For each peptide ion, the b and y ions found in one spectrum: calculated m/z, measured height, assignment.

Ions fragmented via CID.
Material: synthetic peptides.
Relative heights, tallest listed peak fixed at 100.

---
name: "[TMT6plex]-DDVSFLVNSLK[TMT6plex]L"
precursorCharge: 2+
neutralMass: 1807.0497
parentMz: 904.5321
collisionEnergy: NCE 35
Mz: [345.197, 460.224, 489.360, 559.292, 602.444, 646.325, 689.476, 793.393, 803.519, 838.985, 906.477, 1005.545, 1015.671, 1119.588, 1162.740, 1206.620, 1249.772, 1319.704, 1348.840, 1463.867]
intensity: [19, 100, 35, 30, 16, 31, 28, 53, 65, 87, 24, 49, 39, 25, 27, 12, 47, 12, 42, 15]
label: ["b1", "b2", "y2", "b3", "y3", "b4", "y4", "b5", "y5", "b11 2+", "b6", "b7", "y7", "b8", "y8", "b9", "y9", "b10", "y10", "y11"]

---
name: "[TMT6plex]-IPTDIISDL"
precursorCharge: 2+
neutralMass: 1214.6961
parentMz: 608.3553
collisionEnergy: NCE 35
Mz: [247.129, 334.161, 343.254, 447.245, 541.355, 560.329, 656.382, 675.356, 769.466, 873.456, 882.550, 969.582, 1084.609]
intensity: [15, 40, 52, 29, 8, 17, 6, 2, 65, 83, 100, 23, 27]
label: ["y2", "y3", "b1", "y4", "b3", "y5", "b4", "y6", "b5", "y8", "b6", "b7", "b8"]

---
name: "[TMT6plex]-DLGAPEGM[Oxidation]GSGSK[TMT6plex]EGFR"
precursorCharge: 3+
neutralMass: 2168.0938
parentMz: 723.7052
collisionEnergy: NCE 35
Mz: [379.209, 586.340, 679.340, 792.388, 812.435, 895.953, 912.959]
intensity: [33, 67, 100, 33, 67, 67, 33]
label: ["y3", "b4", "y11 2+", "y13 2+", "b6", "b14 2+", "y16 2+"]

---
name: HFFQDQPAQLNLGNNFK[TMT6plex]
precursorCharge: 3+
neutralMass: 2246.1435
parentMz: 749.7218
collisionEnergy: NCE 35
Mz: [285.135, 376.276, 402.177, 404.729, 432.203, 450.704, 461.271, 486.222, 518.293, 523.344, 550.251, 560.262, 574.835, 606.793, 637.387, 638.864, 663.815, 674.383, 675.289, 720.357, 722.909, 786.938, 803.347, 805.889, 808.451, 844.452, 862.911, 900.400, 908.481, 921.536, 936.445, 971.437, 982.015, 1035.578, 1055.550, 1099.496, 1148.662, 1212.580, 1326.623]
intensity: [2, 40, 1, 2, 2, 2, 14, 5, 7, 27, 7, 6, 8, 15, 23, 14, 19, 6, 17, 100, 78, 9, 50, 14, 55, 7, 14, 6, 5, 11, 36, 12, 3, 11, 2, 15, 3, 6, 5]
label: ["b2", "y1", "b6 2+", "y5 2+", "b3", "b7 2+", "y6 2+", "b8 2+", "y7 2+", "y2", "b9 2+", "b4", "y8 2+", "b10 2+", "y3", "y9 2+", "b11 2+", "y10 2+", "b5", "b12 2+", "y11 2+", "y12 2+", "b6", "b14 2+", "y5", "y13 2+", "b15 2+", "b7", "y14 2+", "y6", "b16 2+", "b8", "y15 2+", "y7", "y16 2+", "b9", "y8", "b10", "b11"]

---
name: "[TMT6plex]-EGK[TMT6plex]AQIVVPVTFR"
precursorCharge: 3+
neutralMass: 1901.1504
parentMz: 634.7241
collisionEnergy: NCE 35
Mz: [322.187, 359.213, 387.250, 409.250, 416.234, 423.235, 486.798, 522.303, 529.821, 543.340, 565.340, 592.874, 619.356, 642.408, 690.934, 718.425, 740.469, 743.969, 772.480, 773.492, 790.992, 817.493, 844.529, 864.527, 930.577, 972.588, 1058.636, 1085.672, 1129.673, 1184.740, 1283.809]
intensity: [2, 9, 12, 12, 2, 15, 100, 3, 35, 65, 1, 89, 53, 73, 6, 24, 18, 4, 45, 9, 11, 36, 2, 16, 17, 3, 6, 2, 8, 3, 6]
label: ["y2", "b1", "b3 2+", "y7 2+", "b2", "y3", "b5 2+", "y4", "y9 2+", "b6 2+", "y10 2+", "b7 2+", "y5", "b8 2+", "b9 2+", "y6", "b10 2+", "y11 2+", "y12 2+", "b3", "b11 2+", "y7", "b4", "b12 2+", "y8", "b5", "y9", "b6", "y10", "b7", "b8"]

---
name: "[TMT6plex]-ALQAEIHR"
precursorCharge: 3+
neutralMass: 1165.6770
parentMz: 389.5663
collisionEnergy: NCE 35
Mz: [156.593, 175.119, 213.135, 277.656, 301.207, 312.178, 313.174, 377.204, 414.291, 425.262, 433.746, 496.790, 542.350, 554.305, 613.387, 625.342, 742.430, 855.514]
intensity: [6, 19, 24, 9, 15, 91, 44, 26, 61, 100, 4, 24, 72, 63, 43, 54, 22, 6]
label: ["y2 2+", "y1", "y3 2+", "y4 2+", "b1", "y2", "y5 2+", "y6 2+", "b2", "y3", "y7 2+", "b7 2+", "b3", "y4", "b4", "y5", "b5", "b6"]

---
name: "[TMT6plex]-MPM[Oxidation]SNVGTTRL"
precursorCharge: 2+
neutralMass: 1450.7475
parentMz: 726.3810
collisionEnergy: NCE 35
Mz: [288.203, 361.211, 389.251, 458.263, 490.298, 546.279, 547.320, 605.299, 646.388, 660.834, 692.331, 760.431, 806.374, 847.463, 905.442, 962.464, 994.499, 1063.511, 1091.551, 1164.559]
intensity: [3, 96, 3, 3, 1, 13, 13, 4, 8, 26, 3, 7, 7, 11, 14, 4, 1, 5, 100, 3]
label: ["y2", "b1", "y3", "b2", "y4", "y10 2+", "y5", "b3", "y6", "b10 2+", "b4", "y7", "b5", "y8", "b6", "b7", "y9", "b8", "y10", "b9"]

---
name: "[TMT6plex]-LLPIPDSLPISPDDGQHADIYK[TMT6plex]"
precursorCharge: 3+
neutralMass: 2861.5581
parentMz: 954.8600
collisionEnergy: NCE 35
Mz: [343.254, 376.276, 456.338, 488.277, 539.339, 552.306, 553.391, 580.817, 638.330, 652.423, 666.475, 695.844, 744.370, 763.528, 767.450, 787.886, 838.487, 878.555, 892.954, 965.587, 975.546, 993.013, 1013.046, 1048.565, 1050.526, 1078.671, 1099.052, 1103.605, 1106.078, 1155.594, 1160.626, 1162.620, 1175.724, 1204.121, 1244.152, 1260.663, 1275.653, 1288.808, 1375.840, 1390.680, 1487.733, 1574.765, 1587.920, 1702.946]
intensity: [29, 100, 50, 18, 54, 7, 21, 18, 39, 39, 54, 21, 68, 18, 89, 54, 54, 43, 82, 18, 14, 43, 39, 21, 11, 61, 54, 7, 54, 18, 25, 25, 11, 36, 32, 18, 21, 39, 14, 32, 25, 11, 18, 21]
label: ["b1", "y1", "b2", "y6 2+", "y2", "y7 2+", "b3", "y8 2+", "y9 2+", "y3", "b4", "y10 2+", "y11 2+", "b5", "y4", "y12 2+", "y5", "b6", "y14 2+", "b7", "y6", "y16 2+", "b17 2+", "b18 2+", "y17 2+", "b8", "y18 2+", "y7", "b19 2+", "y19 2+", "y8", "b20 2+", "b9", "y20 2+", "b21 2+", "y21 2+", "y9", "b10", "b11", "y10", "y11", "y12", "b13", "b14"]